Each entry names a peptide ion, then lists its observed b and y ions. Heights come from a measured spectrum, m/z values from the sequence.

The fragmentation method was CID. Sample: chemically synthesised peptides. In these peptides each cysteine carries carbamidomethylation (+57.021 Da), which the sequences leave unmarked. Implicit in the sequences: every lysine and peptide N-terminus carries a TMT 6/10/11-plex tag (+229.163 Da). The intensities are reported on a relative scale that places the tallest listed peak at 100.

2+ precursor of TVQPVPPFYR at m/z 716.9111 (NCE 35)
331.2179; I=24 (b1) / 338.1823; I=2 (y2) / 340.1818; I=1 (y5 2+) / 430.2863; I=33 (b2) / 485.2507; I=1 (y3)
558.3448; I=76 (b3) / 582.3035; I=4 (y4) / 655.3976; I=10 (b4) / 679.3562; I=55 (y5) / 754.4661; I=72 (b5)
778.4246; I=5 (y6) / 851.5188; I=1 (b6) / 875.4774; I=100 (y7) / 1003.5359; I=29 (y8) / 1095.6400; I=3 (b8)
1102.6044; I=25 (y9) / 1258.7034; I=7 (b9)

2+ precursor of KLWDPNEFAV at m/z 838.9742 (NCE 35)
549.8392; I=2 (b5 2+) / 587.4281; I=6 (b1) / 606.8607; I=9 (b6 2+) / 671.3820; I=43 (b7 2+) / 676.3301; I=28 (y6)
700.5121; I=4 (b2) / 744.9162; I=83 (b8 2+) / 780.4348; I=100 (b9 2+) / 791.3570; I=2 (y7) / 886.5915; I=8 (b3)
1001.6184; I=69 (b4) / 1212.7141; I=1 (b6) / 1341.7567; I=2 (b7)

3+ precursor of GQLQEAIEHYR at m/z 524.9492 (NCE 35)
175.1190; I=12 (y1) / 238.1242; I=9 (y3 2+) / 287.1917; I=7 (b1) / 302.6455; I=3 (y4 2+) / 338.1823; I=29 (y2)
359.1876; I=20 (y5 2+) / 394.7061; I=32 (y6 2+) / 415.2502; I=87 (b2) / 459.2274; I=18 (y7 2+) / 475.2412; I=57 (y3)
528.3343; I=30 (b3) / 579.7988; I=6 (y9 2+) / 604.2838; I=100 (y4) / 618.3327; I=30 (b9 2+) / 643.8280; I=2 (y10 2+)
656.3929; I=38 (b4) / 699.8644; I=11 (b10 2+) / 717.3679; I=64 (y5) / 785.4355; I=37 (b5) / 788.4050; I=41 (y6)
856.4726; I=45 (b6) / 917.4476; I=34 (y7) / 969.5566; I=7 (b7) / 1045.5061; I=1 (y8) / 1098.5992; I=5 (b8)

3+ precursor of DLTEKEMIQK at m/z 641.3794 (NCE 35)
345.1971; I=25 (b1) / 376.2757; I=22 (y1) / 458.2812; I=8 (b2) / 504.3343; I=39 (y2) / 523.3184; I=22 (b5 2+)
559.3289; I=9 (b3) / 587.8396; I=100 (b6 2+) / 617.4184; I=76 (y3) / 653.3599; I=40 (b7 2+) / 682.4046; I=14 (y7 2+)
688.3715; I=24 (b4) / 709.9019; I=56 (b8 2+) / 732.9285; I=26 (y8 2+) / 748.4589; I=30 (y4) / 773.9312; I=40 (b9 2+)
789.4705; I=39 (y9 2+) / 877.5015; I=12 (y5) / 1174.6720; I=1 (b6) / 1305.7124; I=1 (b7) / 1418.7965; I=2 (b8)